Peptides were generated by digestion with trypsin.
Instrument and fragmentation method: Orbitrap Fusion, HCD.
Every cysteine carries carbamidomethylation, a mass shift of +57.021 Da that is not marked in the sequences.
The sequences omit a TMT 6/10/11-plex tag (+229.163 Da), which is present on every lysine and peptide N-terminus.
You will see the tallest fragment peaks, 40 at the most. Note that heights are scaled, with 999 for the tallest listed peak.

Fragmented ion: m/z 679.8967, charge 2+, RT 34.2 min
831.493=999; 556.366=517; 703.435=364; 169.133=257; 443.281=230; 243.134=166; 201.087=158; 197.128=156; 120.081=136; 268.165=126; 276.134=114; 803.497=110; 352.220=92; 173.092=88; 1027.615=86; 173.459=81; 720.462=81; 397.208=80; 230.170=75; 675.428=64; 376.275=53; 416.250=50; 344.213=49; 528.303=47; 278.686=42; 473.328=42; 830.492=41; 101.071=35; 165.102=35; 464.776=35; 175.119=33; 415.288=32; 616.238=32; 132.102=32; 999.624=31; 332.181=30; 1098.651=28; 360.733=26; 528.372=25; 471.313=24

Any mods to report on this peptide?
No modification to report.

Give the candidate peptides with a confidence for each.
NVIFQPVAEL
Posterior probability: 99%

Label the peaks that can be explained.
132.102 → y1
332.181 → y3
528.303 → y5
344.213 → b1
443.281 → b2
556.366 → b3
703.435 → b4
831.493 → b5
1027.615 → b7
1098.651 → b8
243.134 → y2-H2O
415.288 → a2
528.372 → a3
803.497 → a5
999.624 → a7
169.133 → internal-PV-CO
173.092 → internal-AE-CO
197.128 → internal-PV
201.087 → internal-AE
268.165 → internal-PVA
276.134 → internal-FQ
397.208 → internal-PVAE
101.071 → imm(Q)
120.081 → imm(F)
230.170 → whole tag

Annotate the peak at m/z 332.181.
m/z: 332.181 | Ion: y3 | Description: the last 3 residues (AEL), charge 1+

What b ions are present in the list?
b1, b2, b3, b4, b5, b7 and b8.